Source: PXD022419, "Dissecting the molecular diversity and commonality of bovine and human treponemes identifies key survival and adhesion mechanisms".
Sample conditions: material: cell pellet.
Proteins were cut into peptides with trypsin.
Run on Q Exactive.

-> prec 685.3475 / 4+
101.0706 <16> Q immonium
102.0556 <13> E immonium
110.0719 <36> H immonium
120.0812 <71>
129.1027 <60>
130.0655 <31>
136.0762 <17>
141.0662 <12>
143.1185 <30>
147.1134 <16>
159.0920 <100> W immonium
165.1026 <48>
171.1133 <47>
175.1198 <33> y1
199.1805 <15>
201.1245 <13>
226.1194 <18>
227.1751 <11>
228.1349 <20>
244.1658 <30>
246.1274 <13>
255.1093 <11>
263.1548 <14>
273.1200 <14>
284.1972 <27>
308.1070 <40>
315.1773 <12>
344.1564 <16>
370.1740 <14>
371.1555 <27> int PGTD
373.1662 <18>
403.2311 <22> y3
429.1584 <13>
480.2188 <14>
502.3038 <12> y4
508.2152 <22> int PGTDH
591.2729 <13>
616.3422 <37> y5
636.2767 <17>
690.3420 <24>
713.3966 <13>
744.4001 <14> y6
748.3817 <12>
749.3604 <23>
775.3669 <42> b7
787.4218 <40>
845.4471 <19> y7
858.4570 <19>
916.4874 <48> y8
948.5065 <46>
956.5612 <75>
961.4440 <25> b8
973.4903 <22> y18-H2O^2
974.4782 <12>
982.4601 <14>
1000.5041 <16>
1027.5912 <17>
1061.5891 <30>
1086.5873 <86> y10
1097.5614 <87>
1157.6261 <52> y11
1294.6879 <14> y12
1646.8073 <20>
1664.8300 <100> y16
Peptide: MKGDETLWIPGTDHAGIATQNVVER 0.99
Modifications: none; Calculated mass: 2737.3494 Da; Matched intensity: 40%; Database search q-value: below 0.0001; Observed mass: 2737.361 Da
Probable co-eluting peptide: GTNAAPQINLFPK (2+, m/z 685.88): y1 147.1134, y2 244.1658, b3 273.1200, b4 344.1564, y8 956.5612, y9 1027.5912